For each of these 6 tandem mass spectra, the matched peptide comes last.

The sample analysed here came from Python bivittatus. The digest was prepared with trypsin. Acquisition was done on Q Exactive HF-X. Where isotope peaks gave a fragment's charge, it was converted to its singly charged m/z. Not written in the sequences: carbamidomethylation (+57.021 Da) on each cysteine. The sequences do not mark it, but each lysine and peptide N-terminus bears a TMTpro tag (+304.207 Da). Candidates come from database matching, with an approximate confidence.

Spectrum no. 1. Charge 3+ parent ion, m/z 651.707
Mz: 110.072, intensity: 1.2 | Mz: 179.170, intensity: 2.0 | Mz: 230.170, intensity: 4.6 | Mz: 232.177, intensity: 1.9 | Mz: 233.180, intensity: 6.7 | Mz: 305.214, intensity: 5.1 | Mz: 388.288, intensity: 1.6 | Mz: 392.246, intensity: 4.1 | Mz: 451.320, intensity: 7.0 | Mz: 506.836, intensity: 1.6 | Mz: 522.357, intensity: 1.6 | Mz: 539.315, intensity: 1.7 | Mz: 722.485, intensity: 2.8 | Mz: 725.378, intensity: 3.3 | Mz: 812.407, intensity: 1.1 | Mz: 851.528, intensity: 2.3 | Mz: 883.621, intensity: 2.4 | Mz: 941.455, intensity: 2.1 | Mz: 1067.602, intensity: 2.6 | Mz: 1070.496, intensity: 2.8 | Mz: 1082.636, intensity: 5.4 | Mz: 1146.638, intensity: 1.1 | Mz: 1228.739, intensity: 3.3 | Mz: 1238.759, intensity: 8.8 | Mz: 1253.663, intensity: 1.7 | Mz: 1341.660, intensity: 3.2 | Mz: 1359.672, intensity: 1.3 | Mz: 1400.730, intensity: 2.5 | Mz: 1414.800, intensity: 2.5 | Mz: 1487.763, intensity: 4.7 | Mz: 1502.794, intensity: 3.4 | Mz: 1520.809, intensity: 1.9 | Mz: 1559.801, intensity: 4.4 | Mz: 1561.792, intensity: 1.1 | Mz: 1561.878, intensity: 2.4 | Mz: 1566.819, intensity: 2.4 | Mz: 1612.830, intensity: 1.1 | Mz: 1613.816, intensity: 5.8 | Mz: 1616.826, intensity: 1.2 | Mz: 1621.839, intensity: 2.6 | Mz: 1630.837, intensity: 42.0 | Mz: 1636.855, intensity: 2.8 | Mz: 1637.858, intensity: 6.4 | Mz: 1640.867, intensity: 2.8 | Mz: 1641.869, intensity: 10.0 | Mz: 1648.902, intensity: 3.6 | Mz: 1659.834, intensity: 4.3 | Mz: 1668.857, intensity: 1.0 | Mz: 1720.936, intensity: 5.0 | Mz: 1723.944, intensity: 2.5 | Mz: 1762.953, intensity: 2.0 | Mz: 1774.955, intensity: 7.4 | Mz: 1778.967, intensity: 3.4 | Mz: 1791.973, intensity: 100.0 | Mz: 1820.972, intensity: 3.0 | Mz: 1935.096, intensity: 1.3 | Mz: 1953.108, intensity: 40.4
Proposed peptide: SFGESEEKK
Confidence: 0.90
Modified residues: only the fixed ones; Organism: Python bivittatus; Precursor neutral mass: 1952.099 Da; Order not shown by the fragments: G3-E4
Annotation:
ion	m/z
whole tag	305.21
b1	392.25
y1	451.32
y3^2	506.84
b2	539.32
b4	725.38
b5	812.41
y2	883.62
b6	941.46
b7	1070.50
y5	1228.74
y7	1414.80
b8	1502.79
y8	1561.88
p	1953.11

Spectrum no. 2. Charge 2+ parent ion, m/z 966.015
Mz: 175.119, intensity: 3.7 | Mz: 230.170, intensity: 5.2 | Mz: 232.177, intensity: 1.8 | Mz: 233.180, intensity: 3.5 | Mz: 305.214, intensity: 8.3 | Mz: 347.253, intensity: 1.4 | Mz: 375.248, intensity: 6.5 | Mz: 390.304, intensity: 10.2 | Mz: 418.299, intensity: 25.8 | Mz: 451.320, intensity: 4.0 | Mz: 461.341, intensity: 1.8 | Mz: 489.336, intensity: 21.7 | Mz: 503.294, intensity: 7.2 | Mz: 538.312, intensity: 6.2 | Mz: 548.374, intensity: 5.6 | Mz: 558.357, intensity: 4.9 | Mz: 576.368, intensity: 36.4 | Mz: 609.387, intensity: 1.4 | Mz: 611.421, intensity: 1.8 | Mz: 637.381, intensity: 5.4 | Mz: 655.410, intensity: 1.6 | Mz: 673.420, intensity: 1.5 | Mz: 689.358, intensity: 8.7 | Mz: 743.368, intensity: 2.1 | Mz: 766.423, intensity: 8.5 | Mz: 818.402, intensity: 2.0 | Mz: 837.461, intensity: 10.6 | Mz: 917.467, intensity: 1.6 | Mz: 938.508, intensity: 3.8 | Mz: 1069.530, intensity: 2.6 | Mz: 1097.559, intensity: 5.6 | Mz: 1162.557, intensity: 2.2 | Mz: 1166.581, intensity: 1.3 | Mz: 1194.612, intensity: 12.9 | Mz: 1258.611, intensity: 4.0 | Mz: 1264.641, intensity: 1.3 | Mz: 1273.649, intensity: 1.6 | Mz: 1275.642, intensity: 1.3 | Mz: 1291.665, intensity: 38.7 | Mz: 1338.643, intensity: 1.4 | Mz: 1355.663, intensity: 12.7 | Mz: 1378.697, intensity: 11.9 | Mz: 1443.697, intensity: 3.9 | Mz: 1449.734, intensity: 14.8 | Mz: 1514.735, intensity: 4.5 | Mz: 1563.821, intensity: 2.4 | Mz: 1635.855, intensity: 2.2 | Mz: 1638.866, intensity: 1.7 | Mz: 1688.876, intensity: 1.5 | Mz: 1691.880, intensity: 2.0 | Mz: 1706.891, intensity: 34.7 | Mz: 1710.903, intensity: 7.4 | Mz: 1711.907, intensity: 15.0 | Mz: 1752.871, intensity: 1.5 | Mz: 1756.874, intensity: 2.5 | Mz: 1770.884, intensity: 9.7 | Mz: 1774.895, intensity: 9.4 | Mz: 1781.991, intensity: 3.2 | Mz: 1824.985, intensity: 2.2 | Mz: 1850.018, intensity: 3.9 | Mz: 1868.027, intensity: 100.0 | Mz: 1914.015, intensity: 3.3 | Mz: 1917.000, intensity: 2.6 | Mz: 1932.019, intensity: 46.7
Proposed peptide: LASPPPM(+15.99)VEGEGLASR
Confidence: 0.99
Modified residues: oxidation on M7; Organism: Python bivittatus; Precursor neutral mass: 1930.015 Da; Order not shown by the fragments: P5-M7, G10-E11, G12-S15
Annotation:
ion	m/z
y1	175.12
whole tag	305.21
a1	390.30
b1	418.30
a2	461.34
b2	489.34
y5	503.29
a3	548.37
b3-H2O	558.36
b3	576.37
b4-H2O	655.41
b4	673.42
y7	689.36
y8	818.40
y9	917.47
y11-CH4SO	1097.56
y12-CH4SO	1194.61
y12	1258.61
y13-CH4SO	1291.67
y13-NH3	1338.64
y13	1355.66
y14-CH4SO	1378.70
y15-CH4SO	1449.73

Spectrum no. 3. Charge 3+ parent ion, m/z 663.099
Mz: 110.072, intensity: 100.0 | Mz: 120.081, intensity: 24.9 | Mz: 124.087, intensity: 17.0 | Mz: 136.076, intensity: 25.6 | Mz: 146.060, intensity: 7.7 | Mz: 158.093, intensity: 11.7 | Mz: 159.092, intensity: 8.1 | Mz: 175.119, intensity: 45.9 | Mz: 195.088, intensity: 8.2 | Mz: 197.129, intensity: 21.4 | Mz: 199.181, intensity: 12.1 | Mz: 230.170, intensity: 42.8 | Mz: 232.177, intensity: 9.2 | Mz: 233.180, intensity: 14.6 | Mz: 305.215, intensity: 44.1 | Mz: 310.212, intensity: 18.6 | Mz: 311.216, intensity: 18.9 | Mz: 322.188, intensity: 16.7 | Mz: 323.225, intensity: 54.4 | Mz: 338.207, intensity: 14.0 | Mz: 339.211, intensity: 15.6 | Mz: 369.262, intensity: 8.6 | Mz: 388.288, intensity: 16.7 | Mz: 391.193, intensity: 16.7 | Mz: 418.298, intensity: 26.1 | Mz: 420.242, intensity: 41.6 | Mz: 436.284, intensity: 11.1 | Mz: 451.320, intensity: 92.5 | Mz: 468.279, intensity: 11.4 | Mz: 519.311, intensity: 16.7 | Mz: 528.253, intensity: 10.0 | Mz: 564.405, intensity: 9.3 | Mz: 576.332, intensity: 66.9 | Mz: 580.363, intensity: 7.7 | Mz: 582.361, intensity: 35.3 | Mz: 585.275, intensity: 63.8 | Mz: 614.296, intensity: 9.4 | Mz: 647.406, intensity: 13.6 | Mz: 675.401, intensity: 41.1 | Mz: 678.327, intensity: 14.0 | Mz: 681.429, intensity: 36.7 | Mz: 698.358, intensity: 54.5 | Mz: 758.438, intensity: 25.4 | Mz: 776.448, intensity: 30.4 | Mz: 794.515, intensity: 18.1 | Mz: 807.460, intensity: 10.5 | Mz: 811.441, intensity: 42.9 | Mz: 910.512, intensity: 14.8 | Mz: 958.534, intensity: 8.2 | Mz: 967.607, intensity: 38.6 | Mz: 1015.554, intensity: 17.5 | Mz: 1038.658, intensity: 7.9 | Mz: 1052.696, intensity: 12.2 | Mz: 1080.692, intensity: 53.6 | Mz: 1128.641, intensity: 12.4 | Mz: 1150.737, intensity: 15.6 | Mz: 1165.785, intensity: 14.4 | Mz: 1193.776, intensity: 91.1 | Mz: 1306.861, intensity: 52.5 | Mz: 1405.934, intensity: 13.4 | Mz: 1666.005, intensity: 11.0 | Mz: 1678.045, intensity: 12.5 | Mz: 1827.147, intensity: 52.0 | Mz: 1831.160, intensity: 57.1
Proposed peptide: KTELLIVMK
Confidence: 0.99
Modified residues: only the fixed ones; Organism: Python bivittatus; Precursor neutral mass: 1986.275 Da; Order not shown by the fragments: T2-E3
Annotation:
ion	m/z
whole tag	305.22
b1^2	369.26
y1	451.32
y2	582.36
y3	681.43
y4	794.52
b3	967.61
a4	1052.70
b4	1080.69
a5	1165.79
b5	1193.78
b6	1306.86
b7	1405.93

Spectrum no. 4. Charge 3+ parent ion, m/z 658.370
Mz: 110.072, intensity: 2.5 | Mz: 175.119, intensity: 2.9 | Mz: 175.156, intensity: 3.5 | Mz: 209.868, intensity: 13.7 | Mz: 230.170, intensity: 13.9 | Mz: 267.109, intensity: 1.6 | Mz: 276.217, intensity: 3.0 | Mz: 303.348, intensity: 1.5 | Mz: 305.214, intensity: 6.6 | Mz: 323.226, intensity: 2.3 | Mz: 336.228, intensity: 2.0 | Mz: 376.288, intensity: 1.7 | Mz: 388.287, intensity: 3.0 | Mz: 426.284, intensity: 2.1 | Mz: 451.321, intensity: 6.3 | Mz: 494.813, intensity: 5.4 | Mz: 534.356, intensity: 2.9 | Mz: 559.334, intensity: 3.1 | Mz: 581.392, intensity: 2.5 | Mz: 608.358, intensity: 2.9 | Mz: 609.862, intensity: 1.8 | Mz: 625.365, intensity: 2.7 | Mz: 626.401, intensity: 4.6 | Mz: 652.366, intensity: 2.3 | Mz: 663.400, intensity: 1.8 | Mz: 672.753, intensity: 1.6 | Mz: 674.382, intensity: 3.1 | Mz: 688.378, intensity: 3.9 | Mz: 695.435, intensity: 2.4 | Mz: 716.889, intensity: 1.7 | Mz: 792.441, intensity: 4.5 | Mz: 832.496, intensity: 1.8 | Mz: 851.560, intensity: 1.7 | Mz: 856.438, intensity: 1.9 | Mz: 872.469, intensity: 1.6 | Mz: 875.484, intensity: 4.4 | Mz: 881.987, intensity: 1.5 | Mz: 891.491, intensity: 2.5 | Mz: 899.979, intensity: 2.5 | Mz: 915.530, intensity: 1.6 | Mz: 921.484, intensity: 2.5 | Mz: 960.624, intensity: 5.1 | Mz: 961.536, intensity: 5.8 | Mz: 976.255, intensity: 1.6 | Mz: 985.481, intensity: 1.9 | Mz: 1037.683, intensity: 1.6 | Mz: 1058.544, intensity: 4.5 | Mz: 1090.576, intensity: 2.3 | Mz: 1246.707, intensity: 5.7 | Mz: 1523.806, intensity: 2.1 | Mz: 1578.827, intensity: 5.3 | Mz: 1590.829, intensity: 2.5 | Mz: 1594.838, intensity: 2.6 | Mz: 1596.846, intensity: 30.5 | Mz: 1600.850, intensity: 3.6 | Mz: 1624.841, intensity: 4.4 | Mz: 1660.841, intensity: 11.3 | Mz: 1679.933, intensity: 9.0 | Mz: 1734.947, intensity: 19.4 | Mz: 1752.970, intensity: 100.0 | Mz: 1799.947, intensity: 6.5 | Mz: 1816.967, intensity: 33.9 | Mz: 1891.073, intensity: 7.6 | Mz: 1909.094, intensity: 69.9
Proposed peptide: KNHEEEM(+15.99)K
Confidence: 0.90
Modified residues: oxidation on M7; Organism: Homo sapiens; Precursor neutral mass: 1972.088 Da; Order not shown by the fragments: K1-N2
Annotation:
ion	m/z
immonium H	110.07
whole tag	305.21
b2^2	426.28
y1	451.32
b3^2	494.81
y2-CH4SO	534.36
b4^2	559.33
p-H2O^3	652.37
y3-CH4SO	663.40
b6^2	688.38
y4-CH4SO	792.44
b2	851.56
y4	856.44
y5-CH4SO	921.48
a3	960.62
y5	985.48
y6-CH4SO	1058.54
b5	1246.71

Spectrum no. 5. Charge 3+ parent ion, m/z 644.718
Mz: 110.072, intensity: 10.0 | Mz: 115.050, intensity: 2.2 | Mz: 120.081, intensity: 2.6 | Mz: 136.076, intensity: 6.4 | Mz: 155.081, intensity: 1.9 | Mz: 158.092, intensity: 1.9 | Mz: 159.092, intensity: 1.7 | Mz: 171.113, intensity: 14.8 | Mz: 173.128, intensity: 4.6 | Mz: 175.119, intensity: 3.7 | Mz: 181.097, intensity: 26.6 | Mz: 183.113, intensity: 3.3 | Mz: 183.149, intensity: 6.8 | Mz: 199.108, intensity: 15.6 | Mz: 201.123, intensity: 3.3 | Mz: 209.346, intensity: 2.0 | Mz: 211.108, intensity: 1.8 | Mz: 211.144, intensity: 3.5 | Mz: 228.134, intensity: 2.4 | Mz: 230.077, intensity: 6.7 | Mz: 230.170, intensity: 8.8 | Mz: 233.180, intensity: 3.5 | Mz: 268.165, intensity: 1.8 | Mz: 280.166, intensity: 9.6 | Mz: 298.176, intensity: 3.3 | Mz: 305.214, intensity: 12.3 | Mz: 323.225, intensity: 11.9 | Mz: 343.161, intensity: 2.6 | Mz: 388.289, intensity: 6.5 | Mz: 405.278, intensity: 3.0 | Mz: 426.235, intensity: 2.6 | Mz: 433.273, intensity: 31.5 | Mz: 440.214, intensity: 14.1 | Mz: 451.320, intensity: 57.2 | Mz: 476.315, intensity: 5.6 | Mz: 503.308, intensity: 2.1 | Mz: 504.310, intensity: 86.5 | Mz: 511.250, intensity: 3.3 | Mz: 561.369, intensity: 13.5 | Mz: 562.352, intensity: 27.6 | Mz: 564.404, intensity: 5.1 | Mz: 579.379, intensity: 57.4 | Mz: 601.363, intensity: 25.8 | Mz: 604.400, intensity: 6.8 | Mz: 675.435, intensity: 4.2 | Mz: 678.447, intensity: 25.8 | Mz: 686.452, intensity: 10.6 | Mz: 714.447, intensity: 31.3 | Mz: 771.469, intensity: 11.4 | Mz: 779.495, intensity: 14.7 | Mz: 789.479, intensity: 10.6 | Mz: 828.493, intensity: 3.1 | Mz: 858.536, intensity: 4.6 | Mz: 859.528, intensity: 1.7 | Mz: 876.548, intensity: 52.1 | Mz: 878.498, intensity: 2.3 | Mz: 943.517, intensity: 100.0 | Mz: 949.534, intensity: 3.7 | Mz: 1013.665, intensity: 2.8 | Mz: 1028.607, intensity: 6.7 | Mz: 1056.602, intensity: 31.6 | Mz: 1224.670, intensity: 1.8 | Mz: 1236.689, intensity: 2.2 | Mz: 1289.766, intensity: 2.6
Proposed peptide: QAPIGGDLPTVQK
Confidence: 0.99
Modified residues: only the fixed ones; Organism: Python bivittatus; Precursor neutral mass: 1931.132 Da; Order not shown by the fragments: none
Annotation:
ion	m/z
int(GG)	115.05
int(IG)	171.11
int(TV-CO)	173.13
int(PT-H2O)	181.10
int(TV-H2O)	183.11
int(PI-CO)	183.15
int(PT)	199.11
int(TV)	201.12
int(PI)	211.14
int(VQ)	228.13
int(GGD)	230.08
int(PIG)	268.17
int(PTV-H2O)	280.17
int(PTV)	298.18
whole tag	305.21
int(IGGD)	343.16
a1	405.28
int(PTVQ)	426.24
b1	433.27
int(PIGGD)	440.21
y1	451.32
a2	476.32
b2	504.31
y2-H2O	561.37
y2-NH3	562.35
y2	579.38
b3	601.36
y3	678.45
a4	686.45
b4	714.45
b5	771.47
y4	779.50
b6	828.49
y5-H2O	858.54
y5-NH3	859.53
y5	876.55
b7	943.52
a8	1028.61
b8	1056.60
b10-H2O	1236.69

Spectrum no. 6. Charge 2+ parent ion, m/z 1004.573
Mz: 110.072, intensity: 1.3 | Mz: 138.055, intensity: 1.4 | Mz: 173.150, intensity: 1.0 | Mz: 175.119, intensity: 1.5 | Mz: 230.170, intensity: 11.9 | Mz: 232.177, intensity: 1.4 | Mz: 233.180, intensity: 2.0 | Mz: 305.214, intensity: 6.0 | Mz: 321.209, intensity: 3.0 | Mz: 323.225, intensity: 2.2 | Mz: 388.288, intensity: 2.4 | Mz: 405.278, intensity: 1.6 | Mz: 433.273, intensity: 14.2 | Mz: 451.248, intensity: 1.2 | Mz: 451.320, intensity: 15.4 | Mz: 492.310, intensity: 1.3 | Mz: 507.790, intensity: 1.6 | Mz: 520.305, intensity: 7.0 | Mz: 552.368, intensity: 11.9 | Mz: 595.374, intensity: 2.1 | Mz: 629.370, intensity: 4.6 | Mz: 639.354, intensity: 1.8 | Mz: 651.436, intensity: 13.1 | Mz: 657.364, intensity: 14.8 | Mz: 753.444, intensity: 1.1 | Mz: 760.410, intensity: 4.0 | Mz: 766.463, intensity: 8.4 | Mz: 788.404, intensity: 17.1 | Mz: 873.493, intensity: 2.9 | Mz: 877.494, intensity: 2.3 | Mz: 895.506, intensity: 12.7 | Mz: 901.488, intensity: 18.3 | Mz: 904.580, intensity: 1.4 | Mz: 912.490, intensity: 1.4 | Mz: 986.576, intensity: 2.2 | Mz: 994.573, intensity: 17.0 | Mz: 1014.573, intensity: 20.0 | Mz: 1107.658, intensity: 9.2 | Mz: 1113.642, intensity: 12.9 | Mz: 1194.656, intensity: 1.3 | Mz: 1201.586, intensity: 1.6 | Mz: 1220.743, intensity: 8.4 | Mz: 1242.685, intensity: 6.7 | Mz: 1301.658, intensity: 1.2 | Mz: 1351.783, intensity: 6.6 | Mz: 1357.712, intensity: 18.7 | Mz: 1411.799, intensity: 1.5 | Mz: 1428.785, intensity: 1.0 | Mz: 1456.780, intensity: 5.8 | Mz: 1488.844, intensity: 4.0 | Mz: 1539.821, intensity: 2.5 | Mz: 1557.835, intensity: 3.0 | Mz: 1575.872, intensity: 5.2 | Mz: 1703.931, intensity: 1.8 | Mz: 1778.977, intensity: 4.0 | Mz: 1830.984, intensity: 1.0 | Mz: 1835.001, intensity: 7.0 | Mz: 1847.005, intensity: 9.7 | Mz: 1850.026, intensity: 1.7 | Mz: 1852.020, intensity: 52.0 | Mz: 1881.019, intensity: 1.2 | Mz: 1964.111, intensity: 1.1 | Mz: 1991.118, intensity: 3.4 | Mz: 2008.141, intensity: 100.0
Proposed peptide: QSHMLLVEDVTK
Confidence: 0.99
Modified residues: only the fixed ones; Organism: Python bivittatus; Precursor neutral mass: 2007.131 Da; Order not shown by the fragments: none
Annotation:
ion	m/z
immonium H	110.07
whole tag	305.21
a1	405.28
b1	433.27
y1	451.32
a2	492.31
b6^2	507.79
b2	520.31
y2	552.37
a3	629.37
b3-H2O	639.35
y3	651.44
b3	657.36
a4	760.41
y4	766.46
b4	788.40
a5	873.49
y5-H2O	877.49
y5	895.51
b5	901.49
a6	986.58
y6	994.57
b6	1014.57
y7	1107.66
b7	1113.64
y8	1220.74
b8	1242.69
y9	1351.78
b9	1357.71
a10	1428.79
b10	1456.78
y10	1488.84
b11-H2O	1539.82
b11	1557.84
y11	1575.87
p	2008.14